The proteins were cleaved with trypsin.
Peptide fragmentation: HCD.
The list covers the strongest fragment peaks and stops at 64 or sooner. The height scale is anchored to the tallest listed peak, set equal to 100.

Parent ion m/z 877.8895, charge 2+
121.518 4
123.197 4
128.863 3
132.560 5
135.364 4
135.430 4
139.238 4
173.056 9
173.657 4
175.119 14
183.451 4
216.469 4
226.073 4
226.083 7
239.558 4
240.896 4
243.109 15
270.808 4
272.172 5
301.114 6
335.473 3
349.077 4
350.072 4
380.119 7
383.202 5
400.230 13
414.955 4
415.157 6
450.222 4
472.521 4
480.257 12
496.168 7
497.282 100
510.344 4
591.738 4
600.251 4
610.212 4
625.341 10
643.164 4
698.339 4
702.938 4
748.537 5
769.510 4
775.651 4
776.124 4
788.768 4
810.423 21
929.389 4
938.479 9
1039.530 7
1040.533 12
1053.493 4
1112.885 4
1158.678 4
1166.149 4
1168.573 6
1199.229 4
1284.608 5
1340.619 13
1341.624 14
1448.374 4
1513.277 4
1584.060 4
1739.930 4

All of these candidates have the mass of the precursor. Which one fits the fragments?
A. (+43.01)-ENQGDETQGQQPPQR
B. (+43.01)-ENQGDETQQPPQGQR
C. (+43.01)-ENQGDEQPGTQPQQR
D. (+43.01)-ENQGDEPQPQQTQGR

A

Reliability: very strong
Peak labels: y(4) (497.282); y(7) (810.423); NQ internal (243.109); y(1) (175.119); y(12) iso1 (1341.624); y(12) (1340.619); y(3) (400.230); y(4)-NH3 (480.257); y(5) (625.341); y(8) (938.479); b(1) (173.056); y(9) (1039.530); y(10) (1168.573); b(3) (415.157); QGD internal (301.114); y(3)-NH3 (383.202)